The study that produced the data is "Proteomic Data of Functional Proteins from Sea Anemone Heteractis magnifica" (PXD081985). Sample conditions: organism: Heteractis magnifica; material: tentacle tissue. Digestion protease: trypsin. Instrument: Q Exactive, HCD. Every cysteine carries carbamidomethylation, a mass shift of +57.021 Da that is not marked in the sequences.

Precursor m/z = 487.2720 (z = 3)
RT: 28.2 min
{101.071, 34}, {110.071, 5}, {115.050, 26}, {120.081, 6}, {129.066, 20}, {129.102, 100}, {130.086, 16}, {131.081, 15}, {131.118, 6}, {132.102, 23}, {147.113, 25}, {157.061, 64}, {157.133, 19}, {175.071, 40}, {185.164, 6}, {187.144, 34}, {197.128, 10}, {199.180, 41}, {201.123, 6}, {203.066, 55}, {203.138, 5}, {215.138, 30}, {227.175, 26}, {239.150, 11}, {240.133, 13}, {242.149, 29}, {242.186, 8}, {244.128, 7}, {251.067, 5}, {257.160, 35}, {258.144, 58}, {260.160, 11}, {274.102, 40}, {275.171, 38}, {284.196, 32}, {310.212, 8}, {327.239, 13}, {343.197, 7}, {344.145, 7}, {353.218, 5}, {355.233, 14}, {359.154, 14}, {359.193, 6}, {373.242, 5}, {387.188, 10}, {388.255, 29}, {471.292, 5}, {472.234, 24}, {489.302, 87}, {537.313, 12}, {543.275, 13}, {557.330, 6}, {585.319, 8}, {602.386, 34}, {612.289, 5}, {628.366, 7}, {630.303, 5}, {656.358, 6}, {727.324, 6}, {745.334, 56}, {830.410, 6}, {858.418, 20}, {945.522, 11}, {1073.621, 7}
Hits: {"SDALKDDIITLQK": 0.99}
Formula: C63H110N16O23 | Calculated monoisotopic mass: 1458.7930 Da | Error: +0.8 ppm | Bonds covered: 11 of 12
Peak assignments:
mz,ion
147.113,y1
275.171,y2
388.255,y3
489.302,y4
602.386,y5
945.522,y8
1073.621,y9
537.313,y9^2
203.066,b2
274.102,b3
387.188,b4
258.144,b5^2
630.303,b6
745.334,b7
858.418,b8
129.102,y1-H2O
130.086,y1-NH3
257.160,y2-H2O
471.292,y4-H2O
727.324,b7-H2O
175.071,a2
359.193,a4
187.144,internal IT-CO
197.128,internal IT-H2O
199.180,internal II-CO
215.138,internal IT
227.175,internal II
242.149,internal LQ
242.186,internal LK
244.128,internal KD
343.197,internal TLQ
344.145,internal DDI
359.154,internal KDD
101.071,immonium Q